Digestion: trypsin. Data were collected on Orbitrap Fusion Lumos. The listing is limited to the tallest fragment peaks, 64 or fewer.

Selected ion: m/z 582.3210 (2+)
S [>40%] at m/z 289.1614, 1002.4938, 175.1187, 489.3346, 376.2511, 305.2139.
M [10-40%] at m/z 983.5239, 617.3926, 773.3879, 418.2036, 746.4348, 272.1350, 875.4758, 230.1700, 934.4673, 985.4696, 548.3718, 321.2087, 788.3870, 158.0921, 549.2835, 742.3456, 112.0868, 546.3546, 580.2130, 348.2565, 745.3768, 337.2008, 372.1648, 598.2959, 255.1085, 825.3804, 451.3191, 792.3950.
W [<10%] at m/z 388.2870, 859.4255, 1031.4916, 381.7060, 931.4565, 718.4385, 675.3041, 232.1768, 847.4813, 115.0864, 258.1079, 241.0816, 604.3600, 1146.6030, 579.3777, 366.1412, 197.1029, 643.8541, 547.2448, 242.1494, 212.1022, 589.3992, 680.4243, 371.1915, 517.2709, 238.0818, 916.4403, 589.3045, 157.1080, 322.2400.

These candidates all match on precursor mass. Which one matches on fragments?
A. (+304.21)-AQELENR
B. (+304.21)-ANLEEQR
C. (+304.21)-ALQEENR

The peptide is (+304.21)-ALQEENR (C). A count of matched b and y ions gives 7 for A, 3 for B and 11 for C.

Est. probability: 99%
Ions assigned: immonium R-NH3 112.0868, y1-H2O 157.1080, y1-NH3 158.0921, y1 175.1187, internal LQ 242.1494, internal QE 258.1079, y2-NH3 272.1350, y2 289.1614, intact tag 305.2139, a1 348.2565, internal LQE 371.1915, b1 376.2511, y3 418.2036, b2 489.3346, y4 547.2448, a3 589.3992, b3 617.3926, y5 675.3041, a4 718.4385, b4 746.4348, y6 788.3870, a5 847.4813, b5 875.4758